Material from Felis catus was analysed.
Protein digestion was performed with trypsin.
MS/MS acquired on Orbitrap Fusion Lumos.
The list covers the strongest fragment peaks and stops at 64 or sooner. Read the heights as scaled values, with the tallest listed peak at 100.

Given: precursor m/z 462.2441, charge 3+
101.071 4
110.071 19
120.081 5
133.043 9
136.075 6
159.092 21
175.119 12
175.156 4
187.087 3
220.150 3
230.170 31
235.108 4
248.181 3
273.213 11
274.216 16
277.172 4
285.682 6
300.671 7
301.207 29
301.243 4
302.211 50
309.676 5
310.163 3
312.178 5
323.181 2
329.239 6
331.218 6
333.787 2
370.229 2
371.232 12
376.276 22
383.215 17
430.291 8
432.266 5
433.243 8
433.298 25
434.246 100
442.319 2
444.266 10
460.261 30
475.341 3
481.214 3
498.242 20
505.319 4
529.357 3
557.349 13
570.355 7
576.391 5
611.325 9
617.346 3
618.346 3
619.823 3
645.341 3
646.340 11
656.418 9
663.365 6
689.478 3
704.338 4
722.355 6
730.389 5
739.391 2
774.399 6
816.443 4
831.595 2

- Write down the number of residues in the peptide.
  Peptide length = 9 residues.

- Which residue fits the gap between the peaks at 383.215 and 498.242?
  Spacing 115.027 -> asparagine (N) with deamidation, residue mass 115.027.

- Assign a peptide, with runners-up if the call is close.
  (+229.16)-TEWQLN(+0.98)AHR 99%

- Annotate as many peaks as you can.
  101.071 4 immonium Q
110.071 19 immonium H
120.081 5 n/a
133.043 9 n/a
136.075 6 n/a
159.092 21 immonium W
175.119 12 y1
175.156 4 n/a
187.087 3 n/a
220.150 3 n/a
230.170 31 intact tag
235.108 4 n/a
248.181 3 n/a
273.213 11 n/a
274.216 16 n/a
277.172 4 n/a
285.682 6 n/a
300.671 7 n/a
301.207 29 n/a
301.243 4 n/a
302.211 50 n/a
309.676 5 n/a
310.163 3 n/a
312.178 5 y2
323.181 2 n/a
329.239 6 n/a
331.218 6 b1
333.787 2 n/a
370.229 2 n/a
371.232 12 n/a
376.276 22 n/a
383.215 17 y3
430.291 8 n/a
432.266 5 a2
433.243 8 n/a
433.298 25 n/a
434.246 100 n/a
442.319 2 n/a
444.266 10 n/a
460.261 30 b2
475.341 3 n/a
481.214 3 y4-NH3
498.242 20 y4
505.319 4 n/a
529.357 3 n/a
557.349 13 n/a
570.355 7 n/a
576.391 5 n/a
611.325 9 y5
617.346 3 n/a
618.346 3 a3
619.823 3 n/a
645.341 3 n/a
646.340 11 b3
656.418 9 n/a
663.365 6 n/a
689.478 3 n/a
704.338 4 n/a
722.355 6 y6-NH3
730.389 5 n/a
739.391 2 y6
774.399 6 b4
816.443 4 n/a
831.595 2 n/a

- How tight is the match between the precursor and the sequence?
  The calculated value is m/z 462.2439, and the resulting error is +0.5 ppm.

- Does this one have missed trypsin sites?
  No missed cleavages.

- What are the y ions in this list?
  y1, y2, y3, y4, y5 and y6.